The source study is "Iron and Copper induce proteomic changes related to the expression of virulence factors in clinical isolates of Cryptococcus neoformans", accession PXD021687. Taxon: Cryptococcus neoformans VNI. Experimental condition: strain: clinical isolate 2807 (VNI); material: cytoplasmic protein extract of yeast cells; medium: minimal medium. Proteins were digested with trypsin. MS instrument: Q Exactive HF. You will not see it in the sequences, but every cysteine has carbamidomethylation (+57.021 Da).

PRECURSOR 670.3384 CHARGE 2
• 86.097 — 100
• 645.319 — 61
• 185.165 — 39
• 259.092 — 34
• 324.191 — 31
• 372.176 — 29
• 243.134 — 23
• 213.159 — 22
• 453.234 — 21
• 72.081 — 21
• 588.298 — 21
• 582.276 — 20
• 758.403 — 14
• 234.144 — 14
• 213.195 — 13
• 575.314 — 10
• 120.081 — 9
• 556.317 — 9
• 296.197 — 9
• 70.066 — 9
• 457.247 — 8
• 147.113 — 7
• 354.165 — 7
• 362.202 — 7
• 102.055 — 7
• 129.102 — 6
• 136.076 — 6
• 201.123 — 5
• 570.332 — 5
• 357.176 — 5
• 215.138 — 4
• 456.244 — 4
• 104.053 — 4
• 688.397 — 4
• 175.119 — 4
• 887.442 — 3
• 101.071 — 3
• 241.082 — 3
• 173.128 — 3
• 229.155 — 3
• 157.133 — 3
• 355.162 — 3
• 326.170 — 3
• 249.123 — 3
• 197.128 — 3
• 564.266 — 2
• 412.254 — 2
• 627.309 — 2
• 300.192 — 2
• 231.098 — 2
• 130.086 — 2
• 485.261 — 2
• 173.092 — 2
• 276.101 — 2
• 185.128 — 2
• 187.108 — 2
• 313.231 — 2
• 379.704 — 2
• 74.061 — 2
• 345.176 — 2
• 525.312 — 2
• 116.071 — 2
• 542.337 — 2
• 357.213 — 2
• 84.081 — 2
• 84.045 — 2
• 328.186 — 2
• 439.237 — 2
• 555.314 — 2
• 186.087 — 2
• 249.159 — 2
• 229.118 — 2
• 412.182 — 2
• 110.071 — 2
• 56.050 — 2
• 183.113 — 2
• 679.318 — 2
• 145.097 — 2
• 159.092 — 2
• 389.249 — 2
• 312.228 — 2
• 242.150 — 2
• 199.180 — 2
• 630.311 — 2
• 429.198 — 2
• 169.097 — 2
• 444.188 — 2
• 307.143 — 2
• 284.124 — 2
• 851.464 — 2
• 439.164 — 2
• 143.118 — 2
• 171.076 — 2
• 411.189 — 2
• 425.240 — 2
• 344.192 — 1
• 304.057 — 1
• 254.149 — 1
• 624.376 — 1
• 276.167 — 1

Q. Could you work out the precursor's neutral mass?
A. 1338.662 Da, from (m/z − 1.00728) × 2.

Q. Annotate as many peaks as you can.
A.
m/z 147.113: y1 +K
m/z 234.144: y2 +S
m/z 362.202: y3 +Q
m/z 588.298: y5 +PE
m/z 645.319: y6 +G
m/z 758.403: y7 +L
m/z 379.704: y7++
m/z 887.442: y8 +E
m/z 324.191: b3 +(pyro)-QVI
m/z 453.234: b4 +E
m/z 582.276: b5 +E
m/z 129.102: y1-H2O
m/z 130.086: y1-NH3
m/z 344.192: y3-H2O
m/z 345.176: y3-NH3
m/z 627.309: y6-H2O
m/z 564.266: b5-H2O
m/z 84.045: a1
m/z 183.113: a2
m/z 296.197: a3
m/z 425.240: a4
m/z 185.165: int VI-CO
m/z 213.159: int VI
m/z 215.138: int IE-CO
m/z 231.098: int EE-CO
m/z 241.082: int EE-H2O
m/z 243.134: int IE
m/z 259.092: int EE
m/z 284.124: int GPE
m/z 354.165: int IEE-H2O
m/z 355.162: int PEQ
m/z 372.176: int IEE
m/z 412.182: int GPEQ
m/z 429.198: int EELG
m/z 485.261: int IEEL
m/z 70.066: immonium P
m/z 72.081: immonium V
m/z 84.081: immonium K-NH3
m/z 86.097: immonium L/I
m/z 101.071: immonium Q
m/z 102.055: immonium E

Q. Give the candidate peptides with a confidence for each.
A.
#1 (pyro)-QVIEELGPEQSK 0.99